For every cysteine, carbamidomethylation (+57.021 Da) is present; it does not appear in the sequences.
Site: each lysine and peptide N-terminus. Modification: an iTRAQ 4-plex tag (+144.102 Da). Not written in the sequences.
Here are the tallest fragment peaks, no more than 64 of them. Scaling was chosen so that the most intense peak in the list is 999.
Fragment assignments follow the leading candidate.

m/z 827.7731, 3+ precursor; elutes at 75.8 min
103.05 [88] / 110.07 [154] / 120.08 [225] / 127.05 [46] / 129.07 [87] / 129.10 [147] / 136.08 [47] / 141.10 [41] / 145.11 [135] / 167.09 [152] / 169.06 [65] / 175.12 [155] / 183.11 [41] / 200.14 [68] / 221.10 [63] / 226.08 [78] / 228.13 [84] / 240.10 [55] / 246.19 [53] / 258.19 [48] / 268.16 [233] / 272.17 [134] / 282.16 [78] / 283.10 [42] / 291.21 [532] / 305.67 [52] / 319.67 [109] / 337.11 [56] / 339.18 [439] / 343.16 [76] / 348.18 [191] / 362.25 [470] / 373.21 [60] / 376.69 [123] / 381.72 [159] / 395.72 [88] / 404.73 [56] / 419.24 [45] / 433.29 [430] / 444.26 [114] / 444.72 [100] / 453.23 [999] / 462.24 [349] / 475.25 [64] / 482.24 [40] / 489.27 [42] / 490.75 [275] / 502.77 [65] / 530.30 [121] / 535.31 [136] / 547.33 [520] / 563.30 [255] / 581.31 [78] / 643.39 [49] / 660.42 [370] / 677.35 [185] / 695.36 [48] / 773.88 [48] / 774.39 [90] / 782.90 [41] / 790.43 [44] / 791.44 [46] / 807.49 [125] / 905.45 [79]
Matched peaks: no assignments
Leading candidate: no confident match
Observed mass: 2480.297 Da

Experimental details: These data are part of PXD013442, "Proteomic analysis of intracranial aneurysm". The sample under study is from Homo sapiens. Sample details: material: brain vessel tissue; groups in itraq mix: control and three intracranial aneurysm subgroups (pooled). Proteolysis: trypsin. Spectra from LTQ Orbitrap, fragmentation method HCD.